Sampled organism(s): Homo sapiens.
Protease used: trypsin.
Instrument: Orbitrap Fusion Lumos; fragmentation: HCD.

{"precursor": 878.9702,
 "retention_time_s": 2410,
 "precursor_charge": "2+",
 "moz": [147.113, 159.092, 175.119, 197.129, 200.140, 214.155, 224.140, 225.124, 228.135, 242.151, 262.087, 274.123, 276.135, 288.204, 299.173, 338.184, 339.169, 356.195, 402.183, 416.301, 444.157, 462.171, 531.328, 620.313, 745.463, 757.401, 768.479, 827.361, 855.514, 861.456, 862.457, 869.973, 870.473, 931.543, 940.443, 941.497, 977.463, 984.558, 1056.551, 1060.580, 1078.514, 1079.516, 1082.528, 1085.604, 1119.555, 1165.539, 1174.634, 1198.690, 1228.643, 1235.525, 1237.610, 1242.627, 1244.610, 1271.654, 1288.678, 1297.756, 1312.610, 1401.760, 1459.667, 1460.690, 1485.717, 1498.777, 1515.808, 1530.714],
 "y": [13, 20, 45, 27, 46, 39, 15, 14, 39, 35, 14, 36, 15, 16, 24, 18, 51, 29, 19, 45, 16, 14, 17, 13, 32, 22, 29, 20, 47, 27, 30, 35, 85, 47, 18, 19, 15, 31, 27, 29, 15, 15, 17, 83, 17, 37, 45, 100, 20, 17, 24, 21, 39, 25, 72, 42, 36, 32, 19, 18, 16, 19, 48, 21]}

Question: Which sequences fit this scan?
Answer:
1) QLNLNNEWTLDKLR (0.99)

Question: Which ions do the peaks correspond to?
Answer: y1 (175.119), y2 (288.204), y3 (416.301), y4 (531.328), y6 (745.463), y7 (931.543), y8 (1060.580), y9 (1174.634), y10 (1288.678), y11 (1401.760), y12 (1515.808), b2 (242.151), b3 (356.195), y10-NH3 (1271.654), y12-NH3 (1498.777), b2-H2O (224.140), b2-NH3 (225.124), b3-H2O (338.184), b3-NH3 (339.169), a2 (214.155), p-H2O++ (869.973), p-NH3++ (870.473), internal-LN-CO (200.140), internal-LN (228.135), imm W (159.092)